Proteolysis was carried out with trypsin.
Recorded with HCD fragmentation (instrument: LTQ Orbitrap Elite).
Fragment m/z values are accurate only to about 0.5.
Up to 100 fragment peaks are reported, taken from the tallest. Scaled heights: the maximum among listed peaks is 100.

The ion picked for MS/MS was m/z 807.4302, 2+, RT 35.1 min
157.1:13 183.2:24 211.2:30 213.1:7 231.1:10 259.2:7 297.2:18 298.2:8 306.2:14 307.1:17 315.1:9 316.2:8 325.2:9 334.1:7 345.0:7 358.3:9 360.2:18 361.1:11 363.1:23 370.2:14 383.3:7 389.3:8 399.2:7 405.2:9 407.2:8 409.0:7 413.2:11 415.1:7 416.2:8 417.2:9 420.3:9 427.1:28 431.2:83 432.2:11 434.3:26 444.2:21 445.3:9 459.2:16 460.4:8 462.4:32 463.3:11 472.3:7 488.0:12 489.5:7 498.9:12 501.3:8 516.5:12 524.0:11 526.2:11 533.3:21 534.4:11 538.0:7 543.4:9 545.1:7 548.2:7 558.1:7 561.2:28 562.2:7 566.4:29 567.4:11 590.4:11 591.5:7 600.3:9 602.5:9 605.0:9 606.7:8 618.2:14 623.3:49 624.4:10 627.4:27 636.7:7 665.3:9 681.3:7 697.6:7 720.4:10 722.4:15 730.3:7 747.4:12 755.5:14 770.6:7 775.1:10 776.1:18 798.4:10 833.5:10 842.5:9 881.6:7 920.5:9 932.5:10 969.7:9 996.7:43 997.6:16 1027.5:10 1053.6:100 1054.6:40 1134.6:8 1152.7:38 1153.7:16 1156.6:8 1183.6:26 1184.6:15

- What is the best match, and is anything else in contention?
  GVTGFVGPGSKPVPLSD
Estimated probability: 0.99

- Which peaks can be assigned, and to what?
  b2+ = 157.1, b4-H2O+ = 297.2, b4+ = 315.1, y3+ = 334.1, y4-H2O+ = 413.2, y4+ = 431.2, y4+ 13C = 432.2, a5+ = 434.3, b5-H2O+ = 444.2, b5+ = 462.4, b5+ 13C = 463.3, y10++ = 498.9, a6+ = 533.3, b6-H2O+ = 543.4, b6+ = 561.2, b6+ 13C = 562.2, a7+ = 590.4, b7-H2O+ = 600.3, b7+ = 618.2, y6+ = 627.4, y7+ = 755.5, p-H2O++ = 798.4, y8+ = 842.5, y9-H2O+ = 881.6, y10+ = 996.7, y10+ 13C = 997.6, y11+ = 1053.6, y11+ 13C = 1054.6, y12-H2O+ = 1134.6, y12+ = 1152.7, y12+ 13C = 1153.7, b13+ = 1183.6, b13+ 13C = 1184.6

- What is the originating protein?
  Transcription termination/antitermination protein NusG (nusG, B8I5B4, Ruminiclostridium cellulolyticum), residues 86 to 102.

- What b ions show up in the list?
  b2, b4, b5, b6, b7 and b13.

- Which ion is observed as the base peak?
  m/z: 1053.6 | Ion: y11+ | Description: the last 11 residues (GPGSKPVPLSD), charge 1+

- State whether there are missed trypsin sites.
  No site was missed.